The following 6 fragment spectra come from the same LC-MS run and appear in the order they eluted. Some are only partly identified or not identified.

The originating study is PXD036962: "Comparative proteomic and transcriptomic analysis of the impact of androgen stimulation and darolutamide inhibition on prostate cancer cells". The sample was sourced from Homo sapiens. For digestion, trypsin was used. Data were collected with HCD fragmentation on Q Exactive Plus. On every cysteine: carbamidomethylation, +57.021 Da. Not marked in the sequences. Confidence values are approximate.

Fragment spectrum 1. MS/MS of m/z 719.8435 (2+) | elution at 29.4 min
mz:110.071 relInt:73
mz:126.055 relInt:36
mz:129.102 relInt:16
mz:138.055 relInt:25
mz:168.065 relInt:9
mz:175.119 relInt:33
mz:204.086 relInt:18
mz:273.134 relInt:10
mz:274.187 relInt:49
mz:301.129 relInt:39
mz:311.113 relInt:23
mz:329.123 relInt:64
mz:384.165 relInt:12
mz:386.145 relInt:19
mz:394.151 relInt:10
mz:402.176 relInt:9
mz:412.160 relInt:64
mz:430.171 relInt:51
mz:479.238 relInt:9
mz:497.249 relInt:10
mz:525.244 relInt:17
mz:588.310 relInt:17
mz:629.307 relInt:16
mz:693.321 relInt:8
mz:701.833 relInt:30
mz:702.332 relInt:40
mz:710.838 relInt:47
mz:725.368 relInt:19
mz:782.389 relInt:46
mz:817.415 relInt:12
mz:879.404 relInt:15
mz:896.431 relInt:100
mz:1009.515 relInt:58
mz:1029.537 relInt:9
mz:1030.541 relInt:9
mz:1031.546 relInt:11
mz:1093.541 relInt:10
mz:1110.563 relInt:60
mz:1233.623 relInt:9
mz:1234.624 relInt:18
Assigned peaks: 175.119 [y1 +R] | 274.187 [y2 +V] | 588.310 [y5 +NAE] | 725.368 [y6 +H] | 782.389 [y7 +G] | 896.431 [y8 +N] | 1009.515 [y9 +I] | 1110.563 [y10 +T] | 329.123 [b2 +[+27.9949]-YH] | 430.171 [b3 +T] | 879.404 [y8-NH3] | 1093.541 [y10-NH3] | 311.113 [b2-H2O] | 412.160 [b3-H2O] | 525.244 [b4-H2O] | 301.129 [a2] | 402.176 [a3] | 710.838 [prec-H2O²⁺] | 110.071 [H immonium]
Top candidate: [+27.9949]-YHTINGHNAEVR
Chance of being right: 90%
Mods: formylation on the N-terminus
Theoretical neutral mass: 1437.6749 Da
Protein: Heterogeneous nuclear ribonucleoproteins A2/B1 (HNRNPA2B1, P22626)
Measured neutral mass: 1437.672 Da

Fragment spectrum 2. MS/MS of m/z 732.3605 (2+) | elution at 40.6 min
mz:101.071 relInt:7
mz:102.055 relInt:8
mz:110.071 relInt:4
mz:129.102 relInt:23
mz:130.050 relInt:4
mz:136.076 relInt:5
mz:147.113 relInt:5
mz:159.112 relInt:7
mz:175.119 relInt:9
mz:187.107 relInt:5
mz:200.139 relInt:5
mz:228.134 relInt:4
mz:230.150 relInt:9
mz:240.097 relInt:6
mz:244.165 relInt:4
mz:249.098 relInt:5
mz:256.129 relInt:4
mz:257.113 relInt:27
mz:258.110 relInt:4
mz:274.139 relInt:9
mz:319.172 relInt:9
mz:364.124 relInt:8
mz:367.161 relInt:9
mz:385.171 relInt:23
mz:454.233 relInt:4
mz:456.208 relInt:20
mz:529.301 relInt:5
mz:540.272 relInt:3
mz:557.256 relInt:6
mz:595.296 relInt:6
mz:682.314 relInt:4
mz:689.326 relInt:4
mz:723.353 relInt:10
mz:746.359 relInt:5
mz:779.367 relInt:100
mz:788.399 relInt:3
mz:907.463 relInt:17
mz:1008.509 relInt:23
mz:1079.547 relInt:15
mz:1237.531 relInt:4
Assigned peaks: 175.119 [y1 +R] | 319.172 [y3 +SG] | 682.314 [y6 +SFE] | 779.367 [y7 +P] | 907.463 [y8 +K] | 454.233 [y8²⁺] | 1008.509 [y9 +T] | 1079.547 [y10 +A] | 540.272 [y10²⁺] | 257.113 [b2 +[+27.9949]-VE] | 385.171 [b3 +Q] | 456.208 [b4 +A] | 557.256 [b5 +T] | 595.296 [y11-H2O²⁺] | 367.161 [b3-H2O] | 723.353 [prec-H2O²⁺] | 230.150 [internal-TK] | 240.097 [internal-EQ-H2O] | 258.110 [internal-EQ] | 101.071 [Q immonium] | 102.055 [E immonium]
Top candidate: [+27.9949]-VEQATKPSFESGR
Chance of being right: 85%
Mods: formylation on the N-terminus
Theoretical neutral mass: 1462.7052 Da
Protein: RNA-binding motif protein, X chromosome (RBMX, P38159)
Measured neutral mass: 1462.706 Da

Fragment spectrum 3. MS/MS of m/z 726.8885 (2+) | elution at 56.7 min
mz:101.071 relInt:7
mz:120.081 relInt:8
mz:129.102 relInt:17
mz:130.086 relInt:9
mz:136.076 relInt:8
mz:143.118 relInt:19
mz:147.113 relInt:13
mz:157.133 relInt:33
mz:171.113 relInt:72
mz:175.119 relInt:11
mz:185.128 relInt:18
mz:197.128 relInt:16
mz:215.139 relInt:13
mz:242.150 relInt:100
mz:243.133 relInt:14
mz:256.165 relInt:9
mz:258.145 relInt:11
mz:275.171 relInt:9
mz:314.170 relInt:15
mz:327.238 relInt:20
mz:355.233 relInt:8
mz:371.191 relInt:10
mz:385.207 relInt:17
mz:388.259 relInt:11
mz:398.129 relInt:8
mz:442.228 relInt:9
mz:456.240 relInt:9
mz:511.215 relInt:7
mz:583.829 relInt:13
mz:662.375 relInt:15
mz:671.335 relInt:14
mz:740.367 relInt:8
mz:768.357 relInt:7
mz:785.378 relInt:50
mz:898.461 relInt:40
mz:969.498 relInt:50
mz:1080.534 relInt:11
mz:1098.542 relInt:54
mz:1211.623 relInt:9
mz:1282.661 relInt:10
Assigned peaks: 147.113 [y1 +K] | 275.171 [y2 +Q] | 388.259 [y3 +L] | 671.335 [y6 +D[-18.0106]GE] | 785.378 [y7 +N] | 898.461 [y8 +L] | 969.498 [y9 +A] | 1098.542 [y10 +E] | 1211.623 [y11 +I] | 1282.661 [y12 +A] | 171.113 [b2 +VA] | 242.150 [b3 +A] | 355.233 [b4 +I] | 129.102 [y1-H2O] | 130.086 [y1-NH3] | 258.145 [y2-NH3] | 768.357 [y7-NH3] | 1080.534 [y10-H2O] | 143.118 [a2] | 327.238 [a4] | 157.133 [internal-AI-CO] | 185.128 [internal-AI] | 215.139 [internal-IE-CO] | 243.133 [internal-IE] | 256.165 [internal-AAI] | 314.170 [internal-AIE] | 371.191 [internal-ELQ] | 385.207 [internal-AAIE] | 398.129 [internal-ND[-18.0106]GE] | 101.071 [Q immonium]
Top candidate: VAAIEALND[-18.0106]GELQK
Chance of being right: 60%
Also possible: VAAIEALNDGE[-18.0106]LQK (25%)
Same sequence; the site is what is uncertain.
Measured neutral mass: 1451.762 Da

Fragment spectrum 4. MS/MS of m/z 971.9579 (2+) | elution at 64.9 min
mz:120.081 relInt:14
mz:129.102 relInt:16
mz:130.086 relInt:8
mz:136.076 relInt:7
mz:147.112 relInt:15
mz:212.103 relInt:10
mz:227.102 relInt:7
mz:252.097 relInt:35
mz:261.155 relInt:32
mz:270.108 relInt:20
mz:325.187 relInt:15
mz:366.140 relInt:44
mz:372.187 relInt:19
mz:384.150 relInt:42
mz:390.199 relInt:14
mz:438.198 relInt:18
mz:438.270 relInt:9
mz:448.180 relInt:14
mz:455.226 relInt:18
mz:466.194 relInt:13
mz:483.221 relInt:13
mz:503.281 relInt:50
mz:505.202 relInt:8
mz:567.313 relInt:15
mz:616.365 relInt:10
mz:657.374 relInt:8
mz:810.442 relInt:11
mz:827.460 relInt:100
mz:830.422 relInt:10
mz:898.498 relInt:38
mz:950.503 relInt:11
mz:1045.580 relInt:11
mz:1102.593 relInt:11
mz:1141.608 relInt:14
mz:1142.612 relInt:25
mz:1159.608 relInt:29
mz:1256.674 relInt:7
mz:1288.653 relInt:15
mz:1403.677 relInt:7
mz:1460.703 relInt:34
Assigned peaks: 147.112 [y1 +K] | 261.155 [y2 +N] | 390.199 [y3 +E] | 503.281 [y4 +L] | 616.365 [y5 +I] | 827.460 [y7 +PN] | 898.498 [y8 +A] | 1102.593 [y10 +GF] | 1159.608 [y11 +G] | 1288.653 [y12 +E] | 1403.677 [y13 +D] | 1460.703 [y14 +G] | 270.108 [b3 +D[-18.0106]AT] | 384.150 [b4 +N] | 483.221 [b5 +V] | 129.102 [y1-H2O] | 130.086 [y1-NH3] | 372.187 [y3-H2O] | 810.442 [y7-NH3] | 1141.608 [y11-H2O] | 252.097 [b3-H2O] | 366.140 [b4-H2O] | 466.194 [b5-NH3] | 455.226 [a5] | 212.103 [internal-PN] | 325.187 [internal-PNI] | 438.270 [internal-PNIL] | 567.313 [internal-PNILE] | 120.081 [F immonium]
Top candidate: D[-18.0106]ATNVGDEGGFAPNILENK
Chance of being right: 65%
Also possible: DAT[-18.0106]NVGDEGGFAPNILENK (25%)
Same sequence; the site is what is uncertain.
Protein: Alpha-enolase (ENO1, P06733)
Measured neutral mass: 1941.901 Da

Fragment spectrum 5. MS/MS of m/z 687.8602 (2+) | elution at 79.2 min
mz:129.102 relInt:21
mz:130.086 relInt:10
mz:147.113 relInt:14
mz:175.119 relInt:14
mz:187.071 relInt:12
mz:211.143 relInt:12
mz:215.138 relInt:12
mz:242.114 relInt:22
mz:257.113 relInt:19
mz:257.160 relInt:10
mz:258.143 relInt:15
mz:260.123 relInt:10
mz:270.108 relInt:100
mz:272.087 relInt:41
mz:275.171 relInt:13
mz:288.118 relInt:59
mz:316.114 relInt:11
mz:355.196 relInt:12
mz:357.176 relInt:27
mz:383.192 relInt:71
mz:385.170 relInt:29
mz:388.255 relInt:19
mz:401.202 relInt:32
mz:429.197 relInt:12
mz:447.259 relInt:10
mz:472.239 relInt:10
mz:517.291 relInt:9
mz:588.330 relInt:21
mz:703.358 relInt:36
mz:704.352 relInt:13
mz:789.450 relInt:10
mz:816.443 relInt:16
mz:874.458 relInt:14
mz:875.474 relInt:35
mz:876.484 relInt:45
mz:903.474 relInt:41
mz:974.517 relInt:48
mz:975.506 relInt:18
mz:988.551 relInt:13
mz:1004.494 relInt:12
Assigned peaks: 147.113 [y1 +K] | 275.171 [y2 +Q] | 388.255 [y3 +L] | 517.291 [y4 +E] | 588.330 [y5 +A] | 703.358 [y6 +D] | 816.443 [y7 +I] | 903.474 [y8 +S] | 974.517 [y9 +A] | 187.071 [b2 +[+27.9949]-SA] | 288.118 [b3 +T] | 401.202 [b4 +L] | 472.239 [b5 +A] | 129.102 [y1-H2O] | 130.086 [y1-NH3] | 257.160 [y2-H2O] | 258.143 [y2-NH3] | 270.108 [b3-H2O] | 383.192 [b4-H2O] | 260.123 [a3] | 215.138 [internal-TL] | 316.114 [internal-DAE] | 429.197 [internal-IDAE]
Top candidate: [+27.9949]-SATLASIDAELQK
Chance of being right: 85%
Mods: formylation on the N-terminus
Theoretical neutral mass: 1373.7038 Da
Protein: Kinesin-1 heavy chain (KIF5B, P33176)
Measured neutral mass: 1373.706 Da

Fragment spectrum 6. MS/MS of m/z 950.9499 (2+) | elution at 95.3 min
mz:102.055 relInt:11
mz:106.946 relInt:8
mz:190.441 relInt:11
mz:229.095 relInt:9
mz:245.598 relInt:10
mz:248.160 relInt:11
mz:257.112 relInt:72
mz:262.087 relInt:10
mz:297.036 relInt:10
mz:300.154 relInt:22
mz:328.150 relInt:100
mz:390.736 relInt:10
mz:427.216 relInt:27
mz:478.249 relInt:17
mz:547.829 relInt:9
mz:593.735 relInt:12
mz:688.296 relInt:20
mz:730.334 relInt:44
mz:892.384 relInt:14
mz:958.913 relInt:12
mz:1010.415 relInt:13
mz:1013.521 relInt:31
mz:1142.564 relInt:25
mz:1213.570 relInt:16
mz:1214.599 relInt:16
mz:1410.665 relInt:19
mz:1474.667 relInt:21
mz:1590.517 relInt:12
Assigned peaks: 248.160 [y2 +TK] | 478.249 [y4 +TE] | 730.334 [y6 +HD] | 1013.521 [y9 +GII] | 1142.564 [y10 +E] | 1474.667 [y13 +NM[+15.9949]A] | 257.112 [b2 +[+27.9949]-VE] | 328.150 [b3 +A] | 427.216 [b4 +V] | 688.296 [b6 +NM[+15.9949]] | 300.154 [a3] | 102.055 [E immonium]
Top candidate: [+27.9949]-VEAVNM[+15.9949]AEGIIHDTETK
Chance of being right: 90%
Mods: formylation on the N-terminus and oxidation on M6
Theoretical neutral mass: 1899.8884 Da
Protein: Stress-70 protein, mitochondrial (HSPA9, P38646)
Measured neutral mass: 1899.885 Da